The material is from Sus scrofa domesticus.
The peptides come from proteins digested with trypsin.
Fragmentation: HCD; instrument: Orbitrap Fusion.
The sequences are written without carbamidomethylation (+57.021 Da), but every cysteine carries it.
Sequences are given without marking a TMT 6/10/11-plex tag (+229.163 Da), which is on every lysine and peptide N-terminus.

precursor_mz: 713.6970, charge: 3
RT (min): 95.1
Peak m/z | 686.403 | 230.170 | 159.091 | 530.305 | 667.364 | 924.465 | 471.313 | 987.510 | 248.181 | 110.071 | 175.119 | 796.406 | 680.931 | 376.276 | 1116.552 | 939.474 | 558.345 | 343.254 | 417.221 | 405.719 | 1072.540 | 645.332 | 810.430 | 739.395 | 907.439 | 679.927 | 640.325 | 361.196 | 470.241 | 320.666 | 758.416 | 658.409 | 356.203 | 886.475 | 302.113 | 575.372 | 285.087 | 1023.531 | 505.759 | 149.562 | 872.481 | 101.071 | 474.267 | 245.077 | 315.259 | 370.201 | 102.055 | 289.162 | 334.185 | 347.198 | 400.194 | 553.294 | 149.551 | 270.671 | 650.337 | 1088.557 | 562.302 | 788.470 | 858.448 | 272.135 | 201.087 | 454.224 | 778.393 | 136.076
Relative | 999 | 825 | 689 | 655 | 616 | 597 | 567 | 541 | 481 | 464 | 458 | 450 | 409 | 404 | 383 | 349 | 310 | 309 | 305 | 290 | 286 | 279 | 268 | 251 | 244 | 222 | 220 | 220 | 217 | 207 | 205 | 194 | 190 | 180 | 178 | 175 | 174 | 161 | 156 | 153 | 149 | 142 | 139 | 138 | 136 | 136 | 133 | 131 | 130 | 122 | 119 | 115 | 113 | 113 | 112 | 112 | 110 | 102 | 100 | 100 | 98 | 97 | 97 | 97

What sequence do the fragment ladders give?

With a charge of 3+, the precursor at m/z 713.6970 amounts to 2138.069 Da as a neutral molecule.

y ladder (C-terminus first), start = water + proton (19.018):
y1 175.119: +156.101 = R
y2 289.162: +114.043 = N
y3 417.221: +128.059 = Q
y4 530.305: +113.084 = L/I
y5 667.364: +137.059 = H
y6 796.406: +129.042 = E
y7 924.465: +128.059 = Q
y8 1023.531: +99.066 = V
MH+ minus the last y ion: 1115.55 = an open gap

Starting from a proton (1.007), the b series reads from the N-terminus:
b1 343.254: +342.247 = L/I with the terminal +229.16
b2 471.313: +128.059 = Q
b3 558.345: +87.032 = S
b4 686.403: +128.058 = Q
b5 872.481: +186.078 = W
b6 987.510: +115.029 = D
b7 1116.552: +129.042 = E

matched_peptide = IQSQWDEVQEHLQNR; calculated_mass = 2138.071 Da. Caveat: nothing in these steps tells L from I.

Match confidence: 99%
Peaks accounted for: {"y1": 175.119, "y2": 289.162, "y3": 417.221, "y4": 530.305, "y5": 667.364, "y5(2+)": 334.185, "y6": 796.406, "y7": 924.465, "y8": 1023.531, "b1": 343.254, "b2": 471.313, "b3": 558.345, "b4": 686.403, "b5": 872.481, "b6": 987.510, "b7": 1116.552, "y2-NH3": 272.135, "y3-NH3": 400.194, "y5-NH3": 650.337, "y6-H2O": 778.393, "y7-NH3": 907.439, "y7-NH3(2+)": 454.224, "a1": 315.259, "a4": 658.409, "a7": 1088.557, "int DE": 245.077, "int WD": 302.113, "immonium Q": 101.071, "immonium E": 102.055, "immonium H": 110.071, "immonium W": 159.091, "whole tag": 230.170}